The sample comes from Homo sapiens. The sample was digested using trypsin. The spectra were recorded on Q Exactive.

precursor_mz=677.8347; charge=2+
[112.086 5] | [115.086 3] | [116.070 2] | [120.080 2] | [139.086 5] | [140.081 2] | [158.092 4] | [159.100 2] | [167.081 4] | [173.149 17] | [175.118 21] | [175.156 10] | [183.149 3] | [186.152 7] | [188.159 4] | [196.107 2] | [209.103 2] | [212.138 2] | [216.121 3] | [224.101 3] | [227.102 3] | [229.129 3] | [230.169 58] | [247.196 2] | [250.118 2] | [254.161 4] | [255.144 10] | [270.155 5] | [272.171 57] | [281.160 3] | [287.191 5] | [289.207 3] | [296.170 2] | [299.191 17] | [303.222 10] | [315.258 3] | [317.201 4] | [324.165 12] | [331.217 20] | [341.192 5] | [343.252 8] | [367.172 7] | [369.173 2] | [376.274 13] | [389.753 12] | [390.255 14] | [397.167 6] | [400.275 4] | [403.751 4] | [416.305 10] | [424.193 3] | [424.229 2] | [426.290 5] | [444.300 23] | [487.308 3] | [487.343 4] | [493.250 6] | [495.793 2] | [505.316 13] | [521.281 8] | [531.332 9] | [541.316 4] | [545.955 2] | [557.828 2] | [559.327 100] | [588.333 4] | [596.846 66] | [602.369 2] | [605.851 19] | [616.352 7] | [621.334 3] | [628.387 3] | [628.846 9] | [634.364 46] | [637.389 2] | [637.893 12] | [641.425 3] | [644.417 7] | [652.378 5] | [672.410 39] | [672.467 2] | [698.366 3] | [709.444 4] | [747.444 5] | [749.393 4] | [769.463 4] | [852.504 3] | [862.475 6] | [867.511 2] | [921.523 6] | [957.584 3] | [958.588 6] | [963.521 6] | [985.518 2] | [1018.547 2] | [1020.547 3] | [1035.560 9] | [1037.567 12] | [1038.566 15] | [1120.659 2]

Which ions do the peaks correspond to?
112.086 imm(R-NH3); 158.092 y1-NH3; 175.118 y1; 230.169 tag ion; 254.161 y2-H2O; 255.144 y2-NH3; 272.171 y2; 303.222 a1; 331.217 b1; 341.192 y3-H3PO4; 416.305 a2; 426.290 b2-H2O; 444.300 b2; 531.332 a3; 541.316 b3-H2O; 559.327 b3; 628.846 prec-H3PO4^2+; 644.417 a4; 672.410 b4; 698.366 y6-H3PO4; 769.463 b5; 852.504 b6-CH4SO; 985.518 b7-H3PO4

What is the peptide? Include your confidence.
(+229.16)-TIDLPM(+15.99)S(+79.97)PR
Conf.: 0.99